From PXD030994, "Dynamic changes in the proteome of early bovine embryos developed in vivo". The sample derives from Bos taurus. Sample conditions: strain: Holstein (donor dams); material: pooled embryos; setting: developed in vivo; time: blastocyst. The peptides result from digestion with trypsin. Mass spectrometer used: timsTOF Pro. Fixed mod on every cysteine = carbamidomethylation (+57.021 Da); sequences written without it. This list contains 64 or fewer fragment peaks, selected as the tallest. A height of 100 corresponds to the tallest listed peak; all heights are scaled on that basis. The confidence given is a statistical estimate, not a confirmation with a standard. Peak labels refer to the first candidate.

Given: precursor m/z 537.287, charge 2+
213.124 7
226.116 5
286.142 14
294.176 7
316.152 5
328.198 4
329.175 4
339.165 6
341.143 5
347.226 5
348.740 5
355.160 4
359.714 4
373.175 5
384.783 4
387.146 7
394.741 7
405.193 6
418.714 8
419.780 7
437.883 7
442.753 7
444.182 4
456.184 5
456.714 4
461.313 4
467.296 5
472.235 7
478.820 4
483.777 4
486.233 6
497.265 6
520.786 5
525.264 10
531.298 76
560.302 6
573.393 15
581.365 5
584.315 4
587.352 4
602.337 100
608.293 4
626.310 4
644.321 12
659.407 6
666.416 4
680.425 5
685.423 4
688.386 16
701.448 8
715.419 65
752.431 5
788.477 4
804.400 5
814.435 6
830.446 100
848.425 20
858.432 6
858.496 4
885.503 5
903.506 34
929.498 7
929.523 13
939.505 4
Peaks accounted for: y4 (531.298), y5 (602.337), y6 (715.419), y7 (830.446), y8 (929.523), b5 (472.235), y3-17 (328.198), b3-18 (226.116), b4-18 (341.143), b6-18 (525.264), internal-DLAW (486.233)
Leading candidate: GSVDLAWAVR, 99%
Mods: none
Chemical formula: C48H76N14O14
Bond coverage: 5 of 9
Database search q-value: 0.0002
Protein match: Monofunctional C1-tetrahydrofolate synthase, mitochondrial (MTHFD1L, Q0VCR7)
Residues: 834-843
Species: Bos taurus
Residues the ladder does not order: G1-S2, W7-R10
Probably co-isolated: GLDSQLISLK (2+, m/z 537.31): y3 (347.226), y5 (573.393), y6 (701.448), y7 (788.477), y8 (903.506)